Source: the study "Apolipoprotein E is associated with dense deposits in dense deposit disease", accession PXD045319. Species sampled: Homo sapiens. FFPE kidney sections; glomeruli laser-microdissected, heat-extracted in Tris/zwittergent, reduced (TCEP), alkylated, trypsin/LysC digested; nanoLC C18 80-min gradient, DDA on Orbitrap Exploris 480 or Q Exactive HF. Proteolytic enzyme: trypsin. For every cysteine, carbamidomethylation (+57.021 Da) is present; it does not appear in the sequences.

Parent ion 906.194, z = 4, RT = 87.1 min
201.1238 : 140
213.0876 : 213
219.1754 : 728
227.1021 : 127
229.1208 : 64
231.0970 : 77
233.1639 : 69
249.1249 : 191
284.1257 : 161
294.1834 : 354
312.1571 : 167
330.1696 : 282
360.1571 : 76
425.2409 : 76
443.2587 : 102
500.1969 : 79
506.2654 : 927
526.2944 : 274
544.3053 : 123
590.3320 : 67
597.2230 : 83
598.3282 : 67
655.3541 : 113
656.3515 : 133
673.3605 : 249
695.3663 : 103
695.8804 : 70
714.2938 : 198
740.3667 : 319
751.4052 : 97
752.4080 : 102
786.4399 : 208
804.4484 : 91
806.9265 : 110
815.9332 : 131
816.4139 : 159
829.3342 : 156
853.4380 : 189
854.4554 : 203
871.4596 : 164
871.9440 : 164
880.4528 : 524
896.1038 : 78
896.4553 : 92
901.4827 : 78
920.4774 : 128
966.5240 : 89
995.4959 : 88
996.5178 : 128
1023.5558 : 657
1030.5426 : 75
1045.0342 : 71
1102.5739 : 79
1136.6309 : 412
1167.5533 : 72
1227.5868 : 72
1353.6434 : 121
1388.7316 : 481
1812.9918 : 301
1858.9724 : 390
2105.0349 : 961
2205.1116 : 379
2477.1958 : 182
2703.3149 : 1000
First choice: ETVLTFIDPEGSEVDMVEEIDHIGIISFPDFK, probability 0.99
PTMs: none
Chemical formula: C164H249N35O55S
Monoisotopic mass: 3620.7484 Da
Intensity explained: 72%
Bond coverage: 23 of 31
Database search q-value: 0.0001
Protein match: Complement C5 (C5, P01031)
Location: 158-189
Protein's organism: Homo sapiens
Measured neutral mass: 3620.747 Da
Residues whose order the peaks leave open: E1-T2, F6-I7, P9-E10, G11-E13, S27-F28, P29-D30, F31-K32
Fragment assignments: 2703.3149 [y24] | 2105.0349 [y18] | 506.2654 [y4] | 1023.5558 [y9] | 880.4528 [y15^2] | 1388.7316 [y12] | 1136.6309 [y10] | 1858.9724 [y16] | 294.1834 [y2] | 740.3667 [y6] | 330.1696 [b3] | 526.2944 [b5-H2O] | 673.3605 [b6-H2O] | 213.0876 [b2-H2O] | 786.4399 [b7-H2O] | 249.1249 [internal-TF] | 853.4380 [y7] | 2477.1958 [y22] | 312.1571 [b3-H2O] | 871.4596 [y15-H2O^2] | 871.9440 [y15-NH3^2] | 284.1257 [internal-PEG] | 201.1238 [internal-TV] | 815.9332 [y14^2] | 227.1021 [internal-PE] | 544.3053 [b5] | 806.9265 [y14-H2O^2] | 443.2587 [b4] | 751.4052 [y13^2] | 804.4484 [b7] | 966.5240 [y8] | 995.4959 [y17^2] | 1102.5739 [y19^2] | 901.4827 [b8-H2O] | 231.0970 [b2] | 360.1571 [internal-FPD] | 425.2409 [y11^3] | 229.1208 [internal-ID]